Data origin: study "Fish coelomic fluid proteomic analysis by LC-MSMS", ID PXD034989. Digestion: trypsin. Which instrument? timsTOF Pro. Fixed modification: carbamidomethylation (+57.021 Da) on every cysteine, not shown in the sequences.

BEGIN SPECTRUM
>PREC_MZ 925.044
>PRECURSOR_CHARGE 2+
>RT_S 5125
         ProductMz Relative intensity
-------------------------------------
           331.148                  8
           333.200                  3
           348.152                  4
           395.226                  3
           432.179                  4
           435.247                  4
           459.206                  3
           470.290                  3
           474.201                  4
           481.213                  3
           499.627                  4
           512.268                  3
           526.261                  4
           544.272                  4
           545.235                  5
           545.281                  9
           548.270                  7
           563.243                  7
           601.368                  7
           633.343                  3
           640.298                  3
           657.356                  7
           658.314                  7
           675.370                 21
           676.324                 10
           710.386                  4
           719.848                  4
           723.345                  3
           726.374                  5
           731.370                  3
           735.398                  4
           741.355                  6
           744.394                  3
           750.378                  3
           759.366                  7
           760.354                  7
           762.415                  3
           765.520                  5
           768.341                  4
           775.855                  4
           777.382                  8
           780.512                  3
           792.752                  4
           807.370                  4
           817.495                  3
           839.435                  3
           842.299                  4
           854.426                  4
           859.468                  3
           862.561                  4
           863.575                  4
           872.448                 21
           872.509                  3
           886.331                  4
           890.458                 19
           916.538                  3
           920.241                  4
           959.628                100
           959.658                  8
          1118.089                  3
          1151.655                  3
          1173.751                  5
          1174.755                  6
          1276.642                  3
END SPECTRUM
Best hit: SQPSYITIPPPPVILVK
Match probability: 90%
Modifications: none | Elemental formula: C89H145N19O23 | Explained intensity: 59% | Cleavages seen: 7 of 16 | From protein: Uncharacterized protein LOC113098320 (LOC113098320, A0A6P6PEP1) | Location: 116-132 | Order not shown by the fragments: S1-Q2, P3-Y5, P11-K17
Peak assignments:
765.520	y7
862.561	y8
959.628	y9
1173.751	y11
817.495	y15++
563.243	b5
676.324	b6
777.382	b7
890.458	b8
872.509	y16-H2O++
545.235	b5-H2O
658.314	b6-H2O
759.366	b7-H2O
760.354	b7-NH3
872.448	b8-H2O
916.538	p-NH3++
348.152	int. PSY
601.368	int. PPPPVI
675.370	int. PSYITI
1174.755	y11 13C